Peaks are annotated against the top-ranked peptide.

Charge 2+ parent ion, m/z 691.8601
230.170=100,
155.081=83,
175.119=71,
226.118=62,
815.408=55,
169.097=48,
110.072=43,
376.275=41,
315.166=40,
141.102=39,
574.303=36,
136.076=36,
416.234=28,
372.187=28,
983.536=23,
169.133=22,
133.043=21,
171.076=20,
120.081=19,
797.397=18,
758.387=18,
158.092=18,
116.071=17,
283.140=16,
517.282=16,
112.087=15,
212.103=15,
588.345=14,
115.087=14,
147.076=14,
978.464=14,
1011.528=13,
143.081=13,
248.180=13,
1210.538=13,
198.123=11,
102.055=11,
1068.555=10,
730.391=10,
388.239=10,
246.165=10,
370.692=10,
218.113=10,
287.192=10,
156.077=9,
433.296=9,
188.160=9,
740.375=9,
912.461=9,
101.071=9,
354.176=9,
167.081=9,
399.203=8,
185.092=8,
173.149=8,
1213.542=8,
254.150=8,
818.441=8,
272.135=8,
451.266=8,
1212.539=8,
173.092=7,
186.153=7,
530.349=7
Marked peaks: intact tag (230.170); GPA internal (226.118); b7 (815.408); y4 (315.166); b4 (574.303); b2 (416.234); y5 (372.187); a9 (983.536); b7-H2O (797.397); b6 (758.387); GPAG internal (283.140); b3 (517.282); y2 (147.076); b9 (1011.528); imm. E (102.055); b10 (1068.555); a6 (730.391); a2 (388.239); y3 (218.113); b1 (287.192); b6-H2O (740.375); b8 (912.461); GPV internal (254.150)
Proposed peptide: [TMT6plex]-GETGPSGPVGPAGA (prob. 0.99)
Mods: a TMT 6/10/11-plex tag on the N-terminus | Calculated monoisotopic mass: 1381.7040 Da | Matched intensity: 42% | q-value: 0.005 | Species: Homo sapiens

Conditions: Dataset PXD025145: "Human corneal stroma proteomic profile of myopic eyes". The sample under study is from Homo sapiens. Sample conditions: run type: fraction series; material: corneal stroma tissue (surgical lenticule); clinical group: myopia; tmt channels: low myopia (3 pools) and high myopia (3 pools); fraction: fraction 2. Proteins were subjected to digestion with trypsin. Peptides were fragmented with HCD and the spectra were recorded on Q Exactive.